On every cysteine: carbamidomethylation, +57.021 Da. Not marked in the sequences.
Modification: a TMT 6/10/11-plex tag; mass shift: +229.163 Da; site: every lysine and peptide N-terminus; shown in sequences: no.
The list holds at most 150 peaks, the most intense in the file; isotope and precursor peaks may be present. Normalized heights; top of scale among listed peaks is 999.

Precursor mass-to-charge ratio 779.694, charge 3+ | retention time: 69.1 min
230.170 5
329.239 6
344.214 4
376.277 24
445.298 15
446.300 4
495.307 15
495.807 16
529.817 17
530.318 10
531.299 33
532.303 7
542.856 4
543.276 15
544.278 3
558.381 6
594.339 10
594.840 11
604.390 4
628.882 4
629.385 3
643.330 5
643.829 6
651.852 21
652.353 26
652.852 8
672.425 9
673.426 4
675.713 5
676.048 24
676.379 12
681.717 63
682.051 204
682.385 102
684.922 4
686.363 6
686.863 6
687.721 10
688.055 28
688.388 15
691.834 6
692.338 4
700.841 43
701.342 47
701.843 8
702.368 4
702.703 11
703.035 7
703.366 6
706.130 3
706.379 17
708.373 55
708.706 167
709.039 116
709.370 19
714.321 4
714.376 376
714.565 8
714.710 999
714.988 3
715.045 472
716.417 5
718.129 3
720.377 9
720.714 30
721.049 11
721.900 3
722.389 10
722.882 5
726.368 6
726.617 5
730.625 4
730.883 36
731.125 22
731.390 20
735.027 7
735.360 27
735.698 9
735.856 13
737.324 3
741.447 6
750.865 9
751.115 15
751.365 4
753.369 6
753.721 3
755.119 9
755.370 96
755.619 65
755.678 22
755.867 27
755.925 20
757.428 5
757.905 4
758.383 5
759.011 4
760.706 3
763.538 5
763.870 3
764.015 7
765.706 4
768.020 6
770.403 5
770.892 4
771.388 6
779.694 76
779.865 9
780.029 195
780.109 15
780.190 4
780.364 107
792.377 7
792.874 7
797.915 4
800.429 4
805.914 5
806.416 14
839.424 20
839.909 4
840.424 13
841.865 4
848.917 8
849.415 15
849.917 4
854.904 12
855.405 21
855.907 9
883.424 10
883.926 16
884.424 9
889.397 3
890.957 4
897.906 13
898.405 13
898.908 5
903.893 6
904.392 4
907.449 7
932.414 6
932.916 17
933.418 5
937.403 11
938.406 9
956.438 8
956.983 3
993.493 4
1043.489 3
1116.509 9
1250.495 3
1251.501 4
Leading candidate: VSDTKS[Phospho]EDS[Phospho]NIS[Phospho]K
Conf.: 85%
Not ruled out: something unlisted 15%
Calculated monoisotopic mass: 2336.0560 Da; Measured neutral mass: 2336.060 Da
Marked peaks: 780.029 = precursor+++ isotope; 780.364 = precursor+++ 2nd isotope; 779.694 = precursor+++; 701.342 = b(8)++ isotope; 700.841 = b(8)++; 531.299 = b(3); 652.353 = b(8)-H3PO4++ isotope; 376.277 = y(1); 651.852 = b(8)-H3PO4++; 855.405 = y(10)-H3PO4++ isotope; 839.424 = y(5)-H3PO4; 529.817 = b(6)-H3PO4++; 495.807 = b(5)++ isotope; 445.298 = y(2)-H3PO4; 543.276 = y(2); 495.307 = b(5)++; 849.415 = b(11)-H3PO4++ isotope; 840.424 = y(5)-H3PO4 isotope; 897.906 = b(11)++; 898.405 = b(11)++ isotope; 854.904 = y(10)-H3PO4++; 937.403 = y(5); 594.840 = b(7)-H3PO4++ isotope; 594.339 = b(7)-H3PO4++; 530.318 = b(6)-H3PO4++ isotope; 672.425 = y(4)-H3PO4; 938.406 = y(5) isotope; 855.907 = y(10)-H3PO4++ 2nd isotope; 701.843 = b(8)++ 2nd isotope; 848.917 = b(11)-H3PO4++; 652.852 = b(8)-H3PO4++ 2nd isotope; 532.303 = b(3) isotope; 792.874 = b(10)-H3PO4++ isotope; 792.377 = b(10)-H3PO4++; 903.893 = y(10)++; 558.381 = y(3)-H3PO4; 329.239 = b(1); 691.834 = b(8)-H2O++; 932.414 = b(12)-H3PO4++; 643.829 = b(7)++ isotope; 770.403 = y(4); 643.330 = b(7)++; 898.908 = b(11)++ 2nd isotope; 230.170 = intact tag; 904.392 = y(10)++ isotope; 446.300 = y(2)-H3PO4 isotope; 849.917 = b(11)-H3PO4++ 2nd isotope; 1251.501 = y(8)-H3PO4 isotope; 692.338 = b(8)-H2O++ isotope; 673.426 = y(4)-H3PO4 isotope; 889.397 = b(11)-NH3++; 544.278 = y(2) isotope; 1250.495 = y(8)-H3PO4

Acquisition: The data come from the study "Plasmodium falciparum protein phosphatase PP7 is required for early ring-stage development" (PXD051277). This one is from Plasmodium falciparum 3D7. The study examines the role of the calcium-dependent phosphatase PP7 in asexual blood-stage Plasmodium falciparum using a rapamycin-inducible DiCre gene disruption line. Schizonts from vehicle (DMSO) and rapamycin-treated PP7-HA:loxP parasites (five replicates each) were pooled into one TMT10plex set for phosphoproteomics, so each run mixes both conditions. Conditions of this sample: strain: 3D7 DiCre PP7-HA:loxP; material: schizonts (saponin-lysed parasite pellet); medium: RPMI 1640 with Albumax II in human erythrocytes; extract: SMOAC phosphopeptide enrichment, basic reversed-phase fractionation; tmt channels: vehicle (DMSO) vs rapamycin-induced PP7 disruption, 5 each; fraction: fraction 4. Enzymatic digestion was performed using trypsin. The mass spectrometer used was Orbitrap Eclipse, with CID as the fragmentation method.